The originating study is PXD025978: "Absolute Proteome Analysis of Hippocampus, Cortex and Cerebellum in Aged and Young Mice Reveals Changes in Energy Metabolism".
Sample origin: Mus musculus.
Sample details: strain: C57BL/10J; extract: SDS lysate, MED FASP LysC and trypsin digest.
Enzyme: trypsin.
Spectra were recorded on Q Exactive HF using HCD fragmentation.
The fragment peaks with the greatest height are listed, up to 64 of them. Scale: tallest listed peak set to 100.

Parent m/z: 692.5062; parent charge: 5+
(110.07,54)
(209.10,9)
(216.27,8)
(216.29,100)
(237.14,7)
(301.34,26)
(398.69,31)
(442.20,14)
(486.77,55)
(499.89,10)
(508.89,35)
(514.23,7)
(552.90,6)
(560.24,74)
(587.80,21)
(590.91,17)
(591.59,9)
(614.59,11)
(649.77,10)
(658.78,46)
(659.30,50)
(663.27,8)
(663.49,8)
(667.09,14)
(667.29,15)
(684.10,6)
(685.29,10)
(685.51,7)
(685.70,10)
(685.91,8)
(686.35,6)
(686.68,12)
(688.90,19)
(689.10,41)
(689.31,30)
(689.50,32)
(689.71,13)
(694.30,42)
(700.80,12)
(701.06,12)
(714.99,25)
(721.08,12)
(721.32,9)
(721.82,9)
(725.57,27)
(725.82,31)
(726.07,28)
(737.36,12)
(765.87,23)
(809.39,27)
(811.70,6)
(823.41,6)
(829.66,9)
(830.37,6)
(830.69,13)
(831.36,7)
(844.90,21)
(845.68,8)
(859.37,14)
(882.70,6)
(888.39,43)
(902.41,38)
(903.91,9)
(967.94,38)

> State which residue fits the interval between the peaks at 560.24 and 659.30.
Between the peaks lies a gap of 99.06, matching valine (V), for which the residue mass is 99.07.

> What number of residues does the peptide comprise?
Residue count: 33.

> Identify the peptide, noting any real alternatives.
NRSSDVHSSGSSDAHMDASGPSDSDMPSRTRPK
Estimated confidence: confident, 99%
Other contenders: nothing close

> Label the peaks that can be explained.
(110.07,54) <immonium H>
(209.10,9) <int(AH)>
(216.27,8) <unknown>
(216.29,100) <unknown>
(237.14,7) <int(VH)>
(301.34,26) <unknown>
(398.69,31) <b7++>
(442.20,14) <b8++>
(486.77,55) <y8++>
(499.89,10) <unknown>
(508.89,35) <b15+++>
(514.23,7) <b10++>
(552.90,6) <unknown>
(560.24,74) <b5>
(587.80,21) <y10++>
(590.91,17) <b17+++>
(591.59,9) <unknown>
(614.59,11) <b18+++>
(649.77,10) <b13-H2O++>
(658.78,46) <b13++>
(659.30,50) <b6>
(663.27,8) <unknown>
(663.49,8) <unknown>
(667.09,14) <unknown>
(667.29,15) <unknown>
(684.10,6) <unknown>
(685.29,10) <b14-H2O++>
(685.51,7) <unknown>
(685.70,10) <unknown>
(685.91,8) <unknown>
(686.35,6) <unknown>
(686.68,12) <unknown>
(688.90,19) <parent-H2O^5>
(689.10,41) <parent-NH3^5>
(689.31,30) <parent-NH3^5 isotope>
(689.50,32) <parent-NH3^5 2nd isotope>
(689.71,13) <parent-NH3^5 3rd isotope>
(694.30,42) <b14++>
(700.80,12) <unknown>
(701.06,12) <unknown>
(714.99,25) <y20+++>
(721.08,12) <unknown>
(721.32,9) <unknown>
(721.82,9) <unknown>
(725.57,27) <unknown>
(725.82,31) <unknown>
(726.07,28) <unknown>
(737.36,12) <y13++>
(765.87,23) <y14++>
(809.39,27) <y15++>
(811.70,6) <unknown>
(823.41,6) <unknown>
(829.66,9) <b25+++>
(830.37,6) <y24+++>
(830.69,13) <unknown>
(831.36,7) <unknown>
(844.90,21) <y16++>
(845.68,8) <unknown>
(859.37,14) <y25+++>
(882.70,6) <unknown>
(888.39,43) <y26+++>
(902.41,38) <y17++>
(903.91,9) <unknown>
(967.94,38) <y18++>